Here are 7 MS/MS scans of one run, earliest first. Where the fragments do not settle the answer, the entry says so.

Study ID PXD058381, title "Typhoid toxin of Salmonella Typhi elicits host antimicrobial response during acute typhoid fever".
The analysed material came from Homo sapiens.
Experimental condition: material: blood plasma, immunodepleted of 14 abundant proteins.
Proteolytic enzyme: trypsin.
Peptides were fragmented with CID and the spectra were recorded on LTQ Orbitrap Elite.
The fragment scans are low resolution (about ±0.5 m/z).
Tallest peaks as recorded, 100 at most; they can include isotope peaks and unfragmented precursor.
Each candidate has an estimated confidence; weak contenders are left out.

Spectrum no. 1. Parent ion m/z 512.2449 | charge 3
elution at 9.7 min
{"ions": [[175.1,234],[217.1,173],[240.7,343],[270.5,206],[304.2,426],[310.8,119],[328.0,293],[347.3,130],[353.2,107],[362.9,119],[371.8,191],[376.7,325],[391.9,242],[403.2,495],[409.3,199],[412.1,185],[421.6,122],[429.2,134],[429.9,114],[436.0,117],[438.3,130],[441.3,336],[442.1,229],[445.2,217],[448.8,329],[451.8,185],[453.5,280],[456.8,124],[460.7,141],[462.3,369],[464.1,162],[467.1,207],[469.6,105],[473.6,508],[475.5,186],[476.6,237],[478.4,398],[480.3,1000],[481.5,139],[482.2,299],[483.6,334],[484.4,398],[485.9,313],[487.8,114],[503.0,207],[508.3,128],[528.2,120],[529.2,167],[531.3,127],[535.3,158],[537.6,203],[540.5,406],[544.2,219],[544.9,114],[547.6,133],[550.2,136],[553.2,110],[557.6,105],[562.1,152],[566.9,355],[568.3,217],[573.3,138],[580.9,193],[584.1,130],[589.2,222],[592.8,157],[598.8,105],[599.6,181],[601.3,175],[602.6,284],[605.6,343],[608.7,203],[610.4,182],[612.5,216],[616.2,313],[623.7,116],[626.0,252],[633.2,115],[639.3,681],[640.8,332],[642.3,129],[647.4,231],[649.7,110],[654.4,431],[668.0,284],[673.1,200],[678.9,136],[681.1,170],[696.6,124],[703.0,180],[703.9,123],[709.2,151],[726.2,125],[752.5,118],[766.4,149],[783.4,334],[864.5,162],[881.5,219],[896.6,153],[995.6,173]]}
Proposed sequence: no confident match

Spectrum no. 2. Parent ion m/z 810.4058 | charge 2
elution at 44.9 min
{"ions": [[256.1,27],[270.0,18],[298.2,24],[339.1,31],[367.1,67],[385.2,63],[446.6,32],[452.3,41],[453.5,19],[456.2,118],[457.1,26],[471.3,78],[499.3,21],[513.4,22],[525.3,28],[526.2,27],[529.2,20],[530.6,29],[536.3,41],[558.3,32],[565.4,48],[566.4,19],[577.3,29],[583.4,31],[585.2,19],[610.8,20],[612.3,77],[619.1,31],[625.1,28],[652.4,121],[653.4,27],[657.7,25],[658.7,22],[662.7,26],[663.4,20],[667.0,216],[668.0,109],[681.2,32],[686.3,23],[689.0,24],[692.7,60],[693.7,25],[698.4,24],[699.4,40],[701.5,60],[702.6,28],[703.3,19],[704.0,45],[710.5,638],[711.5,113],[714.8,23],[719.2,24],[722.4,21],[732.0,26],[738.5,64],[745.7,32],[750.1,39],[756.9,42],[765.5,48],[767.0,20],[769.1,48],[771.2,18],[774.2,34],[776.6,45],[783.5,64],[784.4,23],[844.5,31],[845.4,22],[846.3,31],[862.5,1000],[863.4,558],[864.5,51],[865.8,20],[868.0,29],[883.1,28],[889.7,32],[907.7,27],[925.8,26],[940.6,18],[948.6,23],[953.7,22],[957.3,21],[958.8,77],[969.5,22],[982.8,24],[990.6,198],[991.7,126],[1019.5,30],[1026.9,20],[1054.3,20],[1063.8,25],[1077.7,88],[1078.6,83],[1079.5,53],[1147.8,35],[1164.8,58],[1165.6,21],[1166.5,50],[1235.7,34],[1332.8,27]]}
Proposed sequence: [Formyl]-GDSPASSKPISINYR, 0.90
Calculated monoisotopic mass: 1618.7951 Da | Source protein: Fibronectin (FN1, P02751) | Taxon: Homo sapiens | Order taken from the database: G1-D2, N13-R15
Assignments: 270.0: b(3)-H2O, 367.1: b(4)-H2O, 385.2: b(4), 452.3: y(3), 456.2: b(5), 457.1: b(5) iso1, 525.3: b(6)-H2O, 565.4: y(4), 566.4: y(4) iso1, 612.3: b(7)-H2O, 652.4: y(5), 653.4: y(5) iso1, 667.0: y(12)²⁺, 710.5: y(13)²⁺, 765.5: y(6), 844.5: y(7)-H2O, 862.5: y(7), 863.4: y(7) iso1, 990.6: y(8), 991.7: y(8) iso1, 1077.7: y(9), 1235.7: y(11), 1332.8: y(12)

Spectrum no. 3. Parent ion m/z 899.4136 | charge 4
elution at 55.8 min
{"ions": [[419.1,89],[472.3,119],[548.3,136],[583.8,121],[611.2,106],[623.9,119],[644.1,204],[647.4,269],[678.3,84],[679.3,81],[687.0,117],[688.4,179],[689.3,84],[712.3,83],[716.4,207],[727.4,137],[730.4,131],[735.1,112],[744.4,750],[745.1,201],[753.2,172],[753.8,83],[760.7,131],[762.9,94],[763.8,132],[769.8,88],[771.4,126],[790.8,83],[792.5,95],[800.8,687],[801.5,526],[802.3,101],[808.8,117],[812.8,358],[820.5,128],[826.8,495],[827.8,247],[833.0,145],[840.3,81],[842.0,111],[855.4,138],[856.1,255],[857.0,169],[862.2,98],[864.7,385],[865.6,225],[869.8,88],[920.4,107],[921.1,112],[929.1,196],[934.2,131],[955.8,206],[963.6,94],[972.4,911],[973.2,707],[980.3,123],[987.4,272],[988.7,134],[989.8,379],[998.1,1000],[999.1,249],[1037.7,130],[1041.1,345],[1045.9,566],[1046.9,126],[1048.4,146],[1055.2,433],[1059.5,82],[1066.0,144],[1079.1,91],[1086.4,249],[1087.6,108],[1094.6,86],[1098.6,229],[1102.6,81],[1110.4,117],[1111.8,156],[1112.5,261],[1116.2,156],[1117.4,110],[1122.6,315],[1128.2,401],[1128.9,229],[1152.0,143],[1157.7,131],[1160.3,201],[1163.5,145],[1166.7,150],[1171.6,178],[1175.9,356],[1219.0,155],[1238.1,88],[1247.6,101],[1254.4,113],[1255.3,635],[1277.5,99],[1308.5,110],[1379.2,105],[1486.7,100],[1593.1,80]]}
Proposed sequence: VLNC[Carbamidomethyl]DKQEVC[Carbamidomethyl]EEFSQQLNSN[Deamidated]GC[Carbamidomethyl]ITQQVHTK, 0.70 / VLNC[Carbamidomethyl]DKQEVC[Carbamidomethyl]EEFSQQLN[Deamidated]SNGC[Carbamidomethyl]ITQQVHTK, 0.15
Source protein: Pregnancy zone protein (PZP, P20742) | Taxon: Homo sapiens
Assignments for the first candidate: 623.9: b(10)²⁺, 688.4: b(11)²⁺, 712.3: b(6)-H2O, 730.4: b(6), 744.4: y(13)²⁺, 826.8: b(13)²⁺, 840.3: b(7)-H2O, 864.7: y(15)²⁺, 929.1: y(16)²⁺, 934.2: b(15)²⁺, 972.4: y(17)²⁺, 987.4: b(8), 998.1: b(16)²⁺, 1045.9: y(18)²⁺, 1086.4: b(9), 1087.6: b(9) iso1, 1111.8: b(18)²⁺, 1128.2: y(28)³⁺, 1171.6: y(10), 1255.3: y(21)²⁺, 1486.7: b(12)-H2O

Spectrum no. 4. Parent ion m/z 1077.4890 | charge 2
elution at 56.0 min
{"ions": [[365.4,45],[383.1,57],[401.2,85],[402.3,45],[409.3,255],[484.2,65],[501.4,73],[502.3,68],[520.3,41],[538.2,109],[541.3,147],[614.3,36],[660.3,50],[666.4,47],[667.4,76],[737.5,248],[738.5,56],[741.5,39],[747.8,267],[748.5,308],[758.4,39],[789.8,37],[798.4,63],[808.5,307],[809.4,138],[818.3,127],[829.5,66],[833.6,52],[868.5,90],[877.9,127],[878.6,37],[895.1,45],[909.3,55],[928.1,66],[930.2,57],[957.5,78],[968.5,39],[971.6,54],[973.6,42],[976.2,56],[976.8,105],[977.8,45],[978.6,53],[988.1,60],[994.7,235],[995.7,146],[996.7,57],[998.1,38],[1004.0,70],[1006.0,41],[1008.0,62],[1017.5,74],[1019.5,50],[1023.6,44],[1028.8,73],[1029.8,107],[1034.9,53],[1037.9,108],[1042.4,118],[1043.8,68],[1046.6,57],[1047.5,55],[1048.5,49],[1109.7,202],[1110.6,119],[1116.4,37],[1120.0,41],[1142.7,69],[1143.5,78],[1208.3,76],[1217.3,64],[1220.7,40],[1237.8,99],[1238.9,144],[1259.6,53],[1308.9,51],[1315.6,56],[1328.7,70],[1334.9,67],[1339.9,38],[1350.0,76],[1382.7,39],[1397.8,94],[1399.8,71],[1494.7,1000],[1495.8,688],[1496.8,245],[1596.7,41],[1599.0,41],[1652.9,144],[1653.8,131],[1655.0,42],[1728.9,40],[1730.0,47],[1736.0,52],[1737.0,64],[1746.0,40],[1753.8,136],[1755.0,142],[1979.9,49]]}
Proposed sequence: [Formyl]-ATTVTGTPC[Carbamidomethyl]QDWAAQEPHR, 0.80 / AT[Formyl]TVTGTPC[Carbamidomethyl]QDWAAQEPHR, 0.05 / other, 0.15
Source protein: Plasminogen (PLG, P00747) | Taxon: Homo sapiens
Assignments for the first candidate: 401.2: b(4), 409.3: y(3), 502.3: b(5), 520.3: y(4)-H2O, 538.2: y(4), 541.3: b(6)-H2O, 660.3: b(7), 666.4: y(5), 737.5: y(6), 738.5: y(6) iso1, 747.8: y(12)²⁺, 798.4: y(13)²⁺, 808.5: y(7), 809.4: y(7) iso1, 868.5: y(15)-H2O²⁺, 994.7: y(8), 995.7: y(8) iso1, 1017.5: a(10), 1109.7: y(9), 1110.6: y(9) iso1, 1142.7: b(11)-H2O, 1143.5: b(11)-NH3, 1220.7: y(10)-NH3, 1237.8: y(10), 1328.7: b(12)-H2O, 1397.8: y(11), 1399.8: b(13)-H2O, 1494.7: y(12), 1495.8: y(12) iso1, 1652.9: y(14), 1653.8: y(14) iso1, 1728.9: b(16)-NH3, 1730.0: b(16)-NH3 iso1, 1746.0: b(16), 1753.8: y(15), 1979.9: b(18)

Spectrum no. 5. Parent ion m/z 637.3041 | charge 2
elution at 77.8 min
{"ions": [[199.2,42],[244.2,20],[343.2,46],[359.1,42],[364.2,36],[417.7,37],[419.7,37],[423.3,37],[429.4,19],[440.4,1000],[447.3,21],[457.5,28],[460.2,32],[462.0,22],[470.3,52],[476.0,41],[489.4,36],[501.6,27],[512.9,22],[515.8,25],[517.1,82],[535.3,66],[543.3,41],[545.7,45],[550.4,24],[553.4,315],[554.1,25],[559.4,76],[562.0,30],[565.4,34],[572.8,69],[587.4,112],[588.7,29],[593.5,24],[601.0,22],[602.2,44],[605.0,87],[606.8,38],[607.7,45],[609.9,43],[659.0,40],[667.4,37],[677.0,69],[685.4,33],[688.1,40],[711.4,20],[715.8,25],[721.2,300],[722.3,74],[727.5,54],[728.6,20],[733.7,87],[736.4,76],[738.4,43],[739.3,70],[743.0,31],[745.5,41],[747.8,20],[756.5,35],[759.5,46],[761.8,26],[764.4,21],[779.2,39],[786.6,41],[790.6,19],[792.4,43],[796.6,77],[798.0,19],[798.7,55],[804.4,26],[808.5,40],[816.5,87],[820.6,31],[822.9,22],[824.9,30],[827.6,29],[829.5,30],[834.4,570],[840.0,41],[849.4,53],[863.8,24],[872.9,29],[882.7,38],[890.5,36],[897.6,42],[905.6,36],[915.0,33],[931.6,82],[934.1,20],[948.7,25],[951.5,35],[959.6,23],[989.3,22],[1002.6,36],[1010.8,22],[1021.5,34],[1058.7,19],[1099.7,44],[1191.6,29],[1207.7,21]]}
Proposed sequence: [Formyl]-C[Carbamidomethyl]TSTGWIPAPR, 0.90
Calculated monoisotopic mass: 1272.5921 Da | Source protein: Complement factor H (CFH, P08603) | Taxon: Homo sapiens | Order taken from the database: C1-S3
Assignments: 343.2: y(3), 423.3: y(4)-NH3, 440.4: y(4), 460.2: b(4)-H2O, 517.1: b(5)-H2O, 535.3: b(5), 553.4: y(5), 721.2: b(6), 722.3: b(6) iso1, 796.6: y(7), 816.5: b(7)-H2O, 834.4: b(7), 897.6: y(8), 931.6: b(8), 1002.6: b(9), 1099.7: b(10)

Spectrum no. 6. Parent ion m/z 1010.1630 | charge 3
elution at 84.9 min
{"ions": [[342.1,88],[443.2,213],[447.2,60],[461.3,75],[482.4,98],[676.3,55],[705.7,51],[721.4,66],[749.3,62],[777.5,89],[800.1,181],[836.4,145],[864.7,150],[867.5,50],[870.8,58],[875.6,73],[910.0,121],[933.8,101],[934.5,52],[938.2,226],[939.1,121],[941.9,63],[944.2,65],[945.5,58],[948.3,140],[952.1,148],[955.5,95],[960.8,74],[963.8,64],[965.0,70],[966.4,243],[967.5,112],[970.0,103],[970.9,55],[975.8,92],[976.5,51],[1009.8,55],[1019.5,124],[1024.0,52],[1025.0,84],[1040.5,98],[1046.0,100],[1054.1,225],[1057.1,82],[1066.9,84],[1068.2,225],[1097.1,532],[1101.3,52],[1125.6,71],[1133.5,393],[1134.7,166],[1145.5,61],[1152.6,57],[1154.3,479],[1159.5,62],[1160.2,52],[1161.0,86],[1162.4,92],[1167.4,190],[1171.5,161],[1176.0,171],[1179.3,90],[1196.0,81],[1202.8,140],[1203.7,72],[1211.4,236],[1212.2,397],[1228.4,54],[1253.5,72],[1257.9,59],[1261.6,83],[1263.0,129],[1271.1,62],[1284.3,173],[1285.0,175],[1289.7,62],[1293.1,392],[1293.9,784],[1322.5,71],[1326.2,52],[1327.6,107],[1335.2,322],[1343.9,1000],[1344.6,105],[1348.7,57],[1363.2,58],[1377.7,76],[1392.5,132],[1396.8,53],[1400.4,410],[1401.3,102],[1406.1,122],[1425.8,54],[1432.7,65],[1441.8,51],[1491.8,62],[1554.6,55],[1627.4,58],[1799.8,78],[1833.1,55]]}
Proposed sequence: MPITYDN[Deamidated]GFLFIHTDKPVYTPDQ[Deamidated]SVK, 0.75 / MPITYDN[Deamidated]GFLFIHTDKPVYTPDQSVK isolated at M+1, 0.20
Source protein: Complement C5 (C5, P01031) | Taxon: Homo sapiens
Assignments for the first candidate: 342.1: b(3), 443.2: b(4), 721.4: b(6), 836.4: b(7), 864.7: y(15)²⁺, 948.3: b(16)²⁺, 1019.5: y(9)-H2O, 1040.5: b(9), 1046.0: b(18)²⁺, 1097.1: y(19)²⁺, 1154.3: y(20)²⁺, 1212.2: y(21)²⁺, 1284.3: b(22)²⁺, 1293.9: y(22)²⁺, 1335.2: y(23)-H2O²⁺, 1343.9: y(23)²⁺, 1348.7: b(23)²⁺, 1377.7: y(12), 1396.8: b(12)-NH3, 1400.4: y(24)²⁺, 1432.7: b(25)-H2O²⁺, 1441.8: b(25)²⁺

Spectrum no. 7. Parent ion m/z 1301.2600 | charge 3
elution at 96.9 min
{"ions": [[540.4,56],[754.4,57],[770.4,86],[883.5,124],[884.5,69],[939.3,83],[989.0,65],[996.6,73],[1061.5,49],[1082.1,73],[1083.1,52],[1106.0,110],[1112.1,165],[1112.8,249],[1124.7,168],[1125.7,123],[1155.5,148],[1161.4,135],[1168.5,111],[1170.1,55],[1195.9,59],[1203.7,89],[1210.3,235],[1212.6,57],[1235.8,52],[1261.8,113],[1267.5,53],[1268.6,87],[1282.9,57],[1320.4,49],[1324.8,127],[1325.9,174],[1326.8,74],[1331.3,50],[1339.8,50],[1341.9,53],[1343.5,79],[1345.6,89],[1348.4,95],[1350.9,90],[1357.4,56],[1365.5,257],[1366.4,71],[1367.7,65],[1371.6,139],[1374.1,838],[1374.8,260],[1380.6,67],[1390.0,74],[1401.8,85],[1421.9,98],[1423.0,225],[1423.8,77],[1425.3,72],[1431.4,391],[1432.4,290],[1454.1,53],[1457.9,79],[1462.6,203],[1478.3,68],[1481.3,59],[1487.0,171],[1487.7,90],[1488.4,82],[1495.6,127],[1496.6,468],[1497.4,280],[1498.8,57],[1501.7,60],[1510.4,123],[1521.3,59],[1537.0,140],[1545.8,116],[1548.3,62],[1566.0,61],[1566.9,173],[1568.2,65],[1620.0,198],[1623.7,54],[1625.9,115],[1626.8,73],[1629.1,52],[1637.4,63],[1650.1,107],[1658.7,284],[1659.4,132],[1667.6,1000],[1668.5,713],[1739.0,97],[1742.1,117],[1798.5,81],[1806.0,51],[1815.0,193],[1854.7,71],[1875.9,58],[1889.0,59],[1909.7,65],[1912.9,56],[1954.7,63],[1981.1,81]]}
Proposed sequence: LC[Carbamidomethyl]FFPFVEN[Deamidated]GHSESSGQTHLEGDTVQIIC[Carbamidomethyl]NTGYR isolated at M+1, 0.40 / LC[Carbamidomethyl]FFPFVEN[Deamidated]GHSESSGQ[Deamidated]THLEGDTVQIIC[Carbamidomethyl]NTGYR, 0.40 / other, 0.20
Assignments for the first candidate: 770.4: y(6), 883.5: y(7), 884.5: y(7) iso1, 989.0: y(17)²⁺, 996.6: y(8), 1112.1: y(30)³⁺, 1124.7: y(9) or y(20)²⁺, 1155.5: b(9), 1168.5: y(21)²⁺, 1212.6: b(10), 1324.8: y(11), 1339.8: b(24)²⁺, 1345.6: y(24)²⁺, 1374.1: y(25)²⁺, 1431.4: y(26)²⁺, 1495.6: y(27)²⁺, 1496.6: y(13), 1497.4: y(13) iso1, 1625.9: y(14), 1626.8: y(14) iso1, 1667.6: y(30)²⁺, 1739.0: y(15), 1875.9: y(16)